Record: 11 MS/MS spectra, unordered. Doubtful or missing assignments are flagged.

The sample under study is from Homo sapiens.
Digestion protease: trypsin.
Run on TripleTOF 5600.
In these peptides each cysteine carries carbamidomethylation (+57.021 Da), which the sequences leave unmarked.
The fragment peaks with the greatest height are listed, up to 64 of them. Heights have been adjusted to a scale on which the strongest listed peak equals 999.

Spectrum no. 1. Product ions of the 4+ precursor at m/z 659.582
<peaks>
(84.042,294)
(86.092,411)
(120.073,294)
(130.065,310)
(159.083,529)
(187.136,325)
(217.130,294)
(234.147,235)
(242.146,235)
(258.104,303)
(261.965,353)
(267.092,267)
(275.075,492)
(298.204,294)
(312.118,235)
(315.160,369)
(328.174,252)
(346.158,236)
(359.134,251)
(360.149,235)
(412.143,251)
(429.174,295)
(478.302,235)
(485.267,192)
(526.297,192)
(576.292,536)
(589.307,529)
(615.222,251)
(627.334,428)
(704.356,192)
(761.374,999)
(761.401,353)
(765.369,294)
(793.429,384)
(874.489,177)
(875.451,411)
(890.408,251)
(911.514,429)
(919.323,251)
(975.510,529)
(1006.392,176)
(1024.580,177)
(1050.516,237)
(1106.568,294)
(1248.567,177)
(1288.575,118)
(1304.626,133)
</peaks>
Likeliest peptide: GGCVDSTNQSLALLLMTLGQQDVSK
Confidence: 0.90
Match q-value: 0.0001
Annotated peaks: 234.147 = y2 | 275.075 = b3 | 429.174 = int GQQD | 576.292 = y5 | 704.356 = y6 | 761.374 = y7 | 975.510 = y9 | 1006.392 = b10 | 1106.568 = y10

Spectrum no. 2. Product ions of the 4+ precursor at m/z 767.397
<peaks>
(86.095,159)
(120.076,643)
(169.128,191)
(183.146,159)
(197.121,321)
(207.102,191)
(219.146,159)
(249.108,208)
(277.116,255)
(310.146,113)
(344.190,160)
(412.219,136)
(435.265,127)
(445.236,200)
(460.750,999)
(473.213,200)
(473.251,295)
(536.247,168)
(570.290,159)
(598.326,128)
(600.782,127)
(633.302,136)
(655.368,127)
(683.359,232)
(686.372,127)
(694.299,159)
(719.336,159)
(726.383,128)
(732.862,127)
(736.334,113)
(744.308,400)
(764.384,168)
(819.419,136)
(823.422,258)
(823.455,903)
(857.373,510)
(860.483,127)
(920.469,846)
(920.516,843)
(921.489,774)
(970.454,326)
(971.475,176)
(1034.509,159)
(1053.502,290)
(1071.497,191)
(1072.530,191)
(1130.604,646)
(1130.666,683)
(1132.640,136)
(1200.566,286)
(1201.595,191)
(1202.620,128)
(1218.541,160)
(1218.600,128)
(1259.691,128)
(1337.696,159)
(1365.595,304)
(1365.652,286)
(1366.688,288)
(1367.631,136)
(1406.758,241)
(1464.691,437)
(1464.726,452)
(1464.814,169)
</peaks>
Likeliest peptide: YAQDEHLITFFVPVFEPLPPQYFIR
Confidence: 0.99
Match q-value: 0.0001
Annotated peaks: 86.095 = immonium L/I | 412.219 = y6++ | 435.265 = y3 | 460.750 = y7++ | 536.247 = int PQYF | 570.290 = int PVFEP | 598.326 = y4 | 600.782 = b10-H2O++ | 633.302 = int PPQYF | 726.383 = y5 | 732.862 = b12++ | 744.308 = b6 | 823.455 = y6 | 857.373 = b7 | 920.516 = y7 | 970.454 = b8 | 1053.502 = b9-H2O | 1071.497 = b9 | 1200.566 = b10-H2O | 1218.600 = b10 | 1259.691 = y10 | 1365.652 = b11 | 1406.758 = y11 | 1464.726 = b12

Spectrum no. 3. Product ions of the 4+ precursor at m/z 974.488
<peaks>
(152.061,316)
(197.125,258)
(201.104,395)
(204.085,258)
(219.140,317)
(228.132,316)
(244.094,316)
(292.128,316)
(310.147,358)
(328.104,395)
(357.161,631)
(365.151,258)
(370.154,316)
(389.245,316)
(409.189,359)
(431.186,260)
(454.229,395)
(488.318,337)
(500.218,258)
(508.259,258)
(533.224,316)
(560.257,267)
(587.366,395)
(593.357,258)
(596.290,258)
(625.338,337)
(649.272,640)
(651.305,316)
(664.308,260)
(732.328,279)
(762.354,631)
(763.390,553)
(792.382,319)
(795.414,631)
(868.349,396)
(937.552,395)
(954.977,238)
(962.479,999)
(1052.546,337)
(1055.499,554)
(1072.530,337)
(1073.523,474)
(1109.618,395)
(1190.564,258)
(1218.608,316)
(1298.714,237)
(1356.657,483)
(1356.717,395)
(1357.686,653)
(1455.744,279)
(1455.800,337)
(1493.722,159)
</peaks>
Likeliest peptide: VAGPEVLEPMQLNFFLSNPVEQVSCGDNHVVVLTR
Confidence: 0.90
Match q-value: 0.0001
Annotated peaks: 228.132 = b3 | 389.245 = y3 | 454.229 = b5 | 488.318 = y4 | 792.382 = y14++ | 795.414 = b8 | 937.552 = y8 | 954.977 = y17++ | 1055.499 = y19++ | 1109.618 = y10 | 1356.657 = y12 | 1455.744 = y13 | 1493.722 = y26-NH3++

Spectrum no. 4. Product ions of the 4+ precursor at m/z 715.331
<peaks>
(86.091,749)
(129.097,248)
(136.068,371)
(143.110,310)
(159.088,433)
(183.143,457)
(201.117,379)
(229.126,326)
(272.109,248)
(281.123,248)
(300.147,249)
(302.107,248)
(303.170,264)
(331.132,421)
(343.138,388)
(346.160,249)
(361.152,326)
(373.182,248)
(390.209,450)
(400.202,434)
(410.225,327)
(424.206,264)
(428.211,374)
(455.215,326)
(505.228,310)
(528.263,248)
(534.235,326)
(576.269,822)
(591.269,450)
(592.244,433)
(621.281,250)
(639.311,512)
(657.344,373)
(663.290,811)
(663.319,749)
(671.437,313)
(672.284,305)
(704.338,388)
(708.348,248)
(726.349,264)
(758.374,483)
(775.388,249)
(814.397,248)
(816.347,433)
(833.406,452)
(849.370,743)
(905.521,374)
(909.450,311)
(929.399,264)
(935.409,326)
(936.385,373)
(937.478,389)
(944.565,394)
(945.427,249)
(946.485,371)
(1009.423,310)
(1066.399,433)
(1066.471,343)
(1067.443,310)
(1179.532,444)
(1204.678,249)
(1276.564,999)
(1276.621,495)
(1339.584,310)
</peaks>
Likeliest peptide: QLGENFSGIYCSLLPLGCWSADSQR
Confidence: 0.90
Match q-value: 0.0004
Annotated peaks: 159.088 = immonium W | 303.170 = y2 | 343.138 = int CSL-H2O | 361.152 = int CSL | 373.182 = y3-NH3 | 390.209 = y3 | 428.211 = b4 | 505.228 = y4 | 576.269 = y5 | 663.319 = y6 | 672.284 = b6-NH3 | 816.347 = b8-NH3 | 849.370 = y7 | 1009.423 = y8 | 1179.532 = y10 | 1276.564 = y11 | 1339.584 = b12-NH3

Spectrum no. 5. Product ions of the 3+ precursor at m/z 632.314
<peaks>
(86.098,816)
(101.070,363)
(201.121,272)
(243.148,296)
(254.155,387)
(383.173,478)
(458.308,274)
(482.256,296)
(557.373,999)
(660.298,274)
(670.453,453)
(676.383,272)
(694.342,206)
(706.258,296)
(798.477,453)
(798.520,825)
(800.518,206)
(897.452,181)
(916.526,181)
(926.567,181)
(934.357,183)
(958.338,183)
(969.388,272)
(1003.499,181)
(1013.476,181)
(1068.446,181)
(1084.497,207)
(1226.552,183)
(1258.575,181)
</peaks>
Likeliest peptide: GTLCSM[+15.9949]GM[+15.9949]VQQLVALVR
Confidence: 0.90
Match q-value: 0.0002
Annotated peaks: 86.098 = immonium L/I | 101.070 = immonium Q | 254.155 = b3-H2O | 458.308 = y4 | 557.373 = y5 | 670.453 = y6 | 798.520 = y7 | 926.567 = y8 | 969.388 = b9

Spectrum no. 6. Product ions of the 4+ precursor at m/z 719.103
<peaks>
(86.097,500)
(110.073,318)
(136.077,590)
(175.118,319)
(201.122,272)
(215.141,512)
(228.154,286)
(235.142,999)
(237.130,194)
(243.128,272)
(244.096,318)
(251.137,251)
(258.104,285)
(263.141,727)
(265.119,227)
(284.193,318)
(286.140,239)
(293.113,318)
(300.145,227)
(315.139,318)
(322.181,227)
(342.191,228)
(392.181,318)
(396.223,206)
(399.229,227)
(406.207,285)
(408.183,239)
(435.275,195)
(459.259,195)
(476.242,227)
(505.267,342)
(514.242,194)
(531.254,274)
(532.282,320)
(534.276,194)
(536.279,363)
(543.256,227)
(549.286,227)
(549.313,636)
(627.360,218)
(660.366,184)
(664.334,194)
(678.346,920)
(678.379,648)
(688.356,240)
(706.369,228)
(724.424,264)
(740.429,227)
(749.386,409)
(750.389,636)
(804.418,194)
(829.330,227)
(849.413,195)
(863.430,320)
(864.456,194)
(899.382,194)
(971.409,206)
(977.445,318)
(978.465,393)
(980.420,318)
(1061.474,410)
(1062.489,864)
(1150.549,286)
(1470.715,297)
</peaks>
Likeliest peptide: VYELLGLLGEVHPSEM[+15.9949]INNAENLFR
Confidence: 0.90
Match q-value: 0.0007
Annotated peaks: 86.097 = immonium L/I | 110.073 = immonium H | 136.077 = immonium Y | 175.118 = y1 | 235.142 = a2 | 263.141 = b2 | 286.140 = int GEV | 392.181 = b3 | 435.275 = y3 | 505.267 = b4 | 532.282 = y4-NH3 | 549.313 = y4 | 678.346 = y5 | 749.386 = y6 | 863.430 = y7 | 978.465 = y17-NH3++

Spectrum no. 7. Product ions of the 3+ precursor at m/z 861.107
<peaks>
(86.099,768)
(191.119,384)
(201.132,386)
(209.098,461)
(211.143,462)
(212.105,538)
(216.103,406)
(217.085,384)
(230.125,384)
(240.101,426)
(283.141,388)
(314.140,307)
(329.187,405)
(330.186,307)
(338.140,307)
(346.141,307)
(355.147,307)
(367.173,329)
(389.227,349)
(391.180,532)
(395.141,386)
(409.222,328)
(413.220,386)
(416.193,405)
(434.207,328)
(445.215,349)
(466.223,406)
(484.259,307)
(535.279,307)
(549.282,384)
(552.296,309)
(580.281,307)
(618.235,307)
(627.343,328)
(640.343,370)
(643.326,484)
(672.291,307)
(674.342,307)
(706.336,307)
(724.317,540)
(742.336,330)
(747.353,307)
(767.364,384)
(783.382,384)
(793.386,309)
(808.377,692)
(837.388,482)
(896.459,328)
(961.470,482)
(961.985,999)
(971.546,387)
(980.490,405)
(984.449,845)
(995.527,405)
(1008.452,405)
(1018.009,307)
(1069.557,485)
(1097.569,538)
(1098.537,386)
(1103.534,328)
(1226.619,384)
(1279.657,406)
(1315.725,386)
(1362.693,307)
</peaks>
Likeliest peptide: AFNTLLPNLEEIEHLNWSEALK
Confidence: 0.60
Annotated peaks: 86.099 = immonium L/I | 191.119 = a2 | 416.193 = b4-H2O | 434.207 = b4 | 549.282 = y9++ | 961.470 = y16++ | 1018.009 = b17++ | 1097.569 = y9 | 1226.619 = y10

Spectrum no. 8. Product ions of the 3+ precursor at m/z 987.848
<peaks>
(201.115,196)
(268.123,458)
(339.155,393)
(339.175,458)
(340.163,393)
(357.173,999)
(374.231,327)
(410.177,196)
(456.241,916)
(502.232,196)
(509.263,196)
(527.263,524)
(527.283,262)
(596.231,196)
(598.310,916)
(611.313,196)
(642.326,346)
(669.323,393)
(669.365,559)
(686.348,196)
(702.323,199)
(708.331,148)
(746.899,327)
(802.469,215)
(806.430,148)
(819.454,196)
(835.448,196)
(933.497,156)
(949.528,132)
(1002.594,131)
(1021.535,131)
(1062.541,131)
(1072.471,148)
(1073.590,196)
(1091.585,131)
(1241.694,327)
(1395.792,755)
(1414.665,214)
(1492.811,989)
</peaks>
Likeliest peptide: [+42.0106]-AATAVAAAVAGTESAQGPPGPAASLELWLNK
Confidence: 0.90
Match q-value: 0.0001
Annotated peaks: 268.123 = b3-H2O | 357.173 = b4 | 374.231 = y3 | 456.241 = b5 | 509.263 = b6-H2O | 527.283 = b6 | 598.310 = b7 | 669.365 = b8 | 746.899 = y14++ | 1073.590 = y9 | 1241.694 = y11 | 1492.811 = y14

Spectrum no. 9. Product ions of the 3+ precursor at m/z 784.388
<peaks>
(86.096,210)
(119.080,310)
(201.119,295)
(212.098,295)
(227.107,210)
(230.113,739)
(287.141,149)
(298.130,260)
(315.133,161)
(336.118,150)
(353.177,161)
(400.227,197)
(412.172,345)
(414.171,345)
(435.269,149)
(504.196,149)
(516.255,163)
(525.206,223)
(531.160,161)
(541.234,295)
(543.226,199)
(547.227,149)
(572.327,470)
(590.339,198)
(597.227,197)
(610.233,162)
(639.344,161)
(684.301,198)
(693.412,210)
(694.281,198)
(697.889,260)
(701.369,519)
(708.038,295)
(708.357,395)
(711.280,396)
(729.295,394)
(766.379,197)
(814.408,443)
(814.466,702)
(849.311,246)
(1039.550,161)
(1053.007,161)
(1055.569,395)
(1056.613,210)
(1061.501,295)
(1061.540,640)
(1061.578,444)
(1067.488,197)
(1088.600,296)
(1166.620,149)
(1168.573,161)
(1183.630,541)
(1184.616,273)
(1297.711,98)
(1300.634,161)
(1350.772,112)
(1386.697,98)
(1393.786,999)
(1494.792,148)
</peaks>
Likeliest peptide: TQPAENESTPIQQLLEHFLR
Confidence: 0.90
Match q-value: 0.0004
Annotated peaks: 86.096 = immonium L/I | 230.113 = b2 | 435.269 = y3 | 572.327 = y4 | 701.369 = y5 | 1061.540 = y18++ | 1166.620 = y9-NH3 | 1393.786 = y11

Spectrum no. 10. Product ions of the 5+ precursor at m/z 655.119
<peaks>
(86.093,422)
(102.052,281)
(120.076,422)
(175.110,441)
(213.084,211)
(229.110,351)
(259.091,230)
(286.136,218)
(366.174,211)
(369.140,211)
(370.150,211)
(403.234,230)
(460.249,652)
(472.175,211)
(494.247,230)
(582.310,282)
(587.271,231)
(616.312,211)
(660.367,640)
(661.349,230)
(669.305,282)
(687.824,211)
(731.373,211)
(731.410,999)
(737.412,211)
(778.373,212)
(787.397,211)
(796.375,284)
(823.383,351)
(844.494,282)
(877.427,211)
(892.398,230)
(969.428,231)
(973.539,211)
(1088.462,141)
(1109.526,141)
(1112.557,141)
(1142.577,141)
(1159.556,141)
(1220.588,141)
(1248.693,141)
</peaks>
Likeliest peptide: ETSSALTHAGAHLDLSAFSSWEELASLGLDR
Confidence: 0.60
Annotated peaks: 213.084 = b2-H2O | 403.234 = y3 | 460.249 = y4 | 660.367 = y6 | 731.410 = y7 | 787.397 = b16-H2O++ | 844.494 = y8 | 973.539 = y9

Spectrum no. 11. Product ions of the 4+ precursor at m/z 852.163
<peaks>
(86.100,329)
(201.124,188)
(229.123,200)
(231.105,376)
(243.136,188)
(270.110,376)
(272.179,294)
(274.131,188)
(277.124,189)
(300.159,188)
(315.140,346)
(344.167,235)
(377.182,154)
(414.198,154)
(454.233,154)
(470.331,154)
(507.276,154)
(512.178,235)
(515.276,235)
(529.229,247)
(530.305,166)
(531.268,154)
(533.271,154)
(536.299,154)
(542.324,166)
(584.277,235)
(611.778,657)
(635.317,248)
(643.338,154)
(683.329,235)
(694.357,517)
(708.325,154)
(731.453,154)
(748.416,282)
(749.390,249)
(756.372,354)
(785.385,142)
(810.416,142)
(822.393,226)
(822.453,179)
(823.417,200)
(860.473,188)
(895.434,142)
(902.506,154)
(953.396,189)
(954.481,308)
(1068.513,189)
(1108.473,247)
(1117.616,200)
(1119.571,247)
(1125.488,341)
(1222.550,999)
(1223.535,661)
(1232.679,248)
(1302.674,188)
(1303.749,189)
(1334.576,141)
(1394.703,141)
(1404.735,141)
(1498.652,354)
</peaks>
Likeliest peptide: TELLTLDPHNVDYLLGLFEPGDMQYELNR
Confidence: 0.60
Annotated peaks: 270.110 = int PGD | 611.778 = y10++ | 694.357 = y5 | 756.372 = b13++ | 1108.473 = y9-NH3 | 1125.488 = y9 | 1222.550 = y10 | 1334.576 = y11-NH3 | 1498.652 = y12